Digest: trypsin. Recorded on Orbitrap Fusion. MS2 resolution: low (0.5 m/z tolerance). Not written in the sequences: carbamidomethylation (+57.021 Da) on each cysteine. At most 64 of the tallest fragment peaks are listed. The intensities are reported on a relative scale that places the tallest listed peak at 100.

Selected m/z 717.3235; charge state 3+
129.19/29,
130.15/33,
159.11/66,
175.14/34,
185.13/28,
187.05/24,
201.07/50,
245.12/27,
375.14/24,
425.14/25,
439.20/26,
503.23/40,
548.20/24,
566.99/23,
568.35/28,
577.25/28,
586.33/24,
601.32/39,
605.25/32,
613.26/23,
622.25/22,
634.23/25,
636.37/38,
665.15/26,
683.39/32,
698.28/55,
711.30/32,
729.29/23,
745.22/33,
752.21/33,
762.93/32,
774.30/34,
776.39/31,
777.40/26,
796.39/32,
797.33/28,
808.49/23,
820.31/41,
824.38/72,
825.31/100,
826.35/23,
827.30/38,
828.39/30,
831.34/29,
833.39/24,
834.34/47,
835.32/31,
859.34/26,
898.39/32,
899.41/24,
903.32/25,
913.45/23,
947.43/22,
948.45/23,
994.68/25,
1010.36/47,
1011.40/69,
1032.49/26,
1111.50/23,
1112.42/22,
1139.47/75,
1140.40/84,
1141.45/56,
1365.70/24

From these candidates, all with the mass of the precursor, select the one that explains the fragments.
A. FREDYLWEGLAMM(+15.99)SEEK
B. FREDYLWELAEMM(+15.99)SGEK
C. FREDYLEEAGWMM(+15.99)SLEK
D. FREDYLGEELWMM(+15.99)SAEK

Candidate B. The number of matched b and y ions is 8 for A, 12 for B, 5 for C and 9 for D.

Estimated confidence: good
Next best: FREDYLWELAEM(+15.99)MSGEK, speculative
Ion assignments (first sequence): 159.11 (imm(W)); 548.20 (b(4)); 698.28 (y(6)); 711.30 (b(5)); 824.38 (b(6)); 827.30 (y(7)); 859.34 (y(14)^2+); 898.39 (y(8)); 1010.36 (b(7)); 1011.40 (y(9)); 1139.47 (b(8)); 1140.40 (y(10)); 1141.45 (y(10) 13C)